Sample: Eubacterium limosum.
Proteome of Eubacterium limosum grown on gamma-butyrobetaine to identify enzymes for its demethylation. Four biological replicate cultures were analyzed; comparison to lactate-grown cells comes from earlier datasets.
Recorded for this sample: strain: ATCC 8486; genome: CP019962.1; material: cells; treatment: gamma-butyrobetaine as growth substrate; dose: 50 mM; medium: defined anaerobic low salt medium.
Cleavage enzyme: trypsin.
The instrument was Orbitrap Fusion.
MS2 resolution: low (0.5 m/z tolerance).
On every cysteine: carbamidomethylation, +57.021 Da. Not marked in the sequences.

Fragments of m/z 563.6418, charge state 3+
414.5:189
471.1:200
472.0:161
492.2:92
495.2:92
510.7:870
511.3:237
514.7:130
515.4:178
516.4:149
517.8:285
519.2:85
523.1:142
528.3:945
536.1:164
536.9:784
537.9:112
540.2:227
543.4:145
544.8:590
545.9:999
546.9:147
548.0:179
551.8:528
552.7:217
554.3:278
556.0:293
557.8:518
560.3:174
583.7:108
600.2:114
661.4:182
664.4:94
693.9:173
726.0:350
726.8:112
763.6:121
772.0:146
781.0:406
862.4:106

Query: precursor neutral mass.
The calculation (m/z − 1.00728) × 3 returns 1687.904 Da.

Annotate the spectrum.
414.5	b7 2+ or b4
543.4	y5-NH3
557.8	parent-H2O 3+
560.3	y5
661.4	y6
664.4	b6
781.0	y14 2+
862.4	y8

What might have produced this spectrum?
KSVVHLYNSTSVAQR 0.99

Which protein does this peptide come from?
2-isopropylmalate synthase (leuA, A0AAC9QT71), residues 122 to 136.

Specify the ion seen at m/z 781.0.
Peak at m/z 781.0, assigned y14 2+: the last 14 residues (SVVHLYNSTSVAQR), charge 2+.

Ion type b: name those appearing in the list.
b6.

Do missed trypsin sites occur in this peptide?
n = 1; after K1.